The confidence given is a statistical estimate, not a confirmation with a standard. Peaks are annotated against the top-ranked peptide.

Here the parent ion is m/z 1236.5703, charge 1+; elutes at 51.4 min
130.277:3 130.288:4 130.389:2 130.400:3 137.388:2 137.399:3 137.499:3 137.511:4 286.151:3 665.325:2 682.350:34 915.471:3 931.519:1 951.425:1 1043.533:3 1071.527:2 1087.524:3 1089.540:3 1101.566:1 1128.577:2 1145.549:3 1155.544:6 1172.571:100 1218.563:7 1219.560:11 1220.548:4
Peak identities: y9 at 951.43, b2 +RE at 286.15, b6 at 682.35, b10 at 1071.53, b6-17 at 665.33, a10 at 1043.53, p-64 at 1172.57, p-18 at 1218.56, p-17 at 1219.56
Proposed peptide: REPALDGGFQM[Oxidation] (0.90)
PTMs: oxidation on M11 | Molecular formula: C52H81N15O18S | Theoretical neutral mass: 1235.5605 Da | Protein match: EP300-interacting inhibitor of differentiation 1 (EID1, Q9Y6B2) | Taxon: Homo sapiens | Precursor neutral mass: 1235.563 Da

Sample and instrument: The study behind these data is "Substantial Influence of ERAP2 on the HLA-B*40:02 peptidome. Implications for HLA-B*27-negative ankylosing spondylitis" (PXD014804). The sample was prepared from Homo sapiens. Sample conditions: strain: HMy2.C1R transfected with HLA-B*40:02; material: B lymphoblastoid cells; extract: HLA class I-bound peptides (W6/32 immunoaffinity, acid elution). No digest: the peptides were measured without adding a protease. The measurements used Q Exactive as the mass spectrometer and HCD for fragmentation.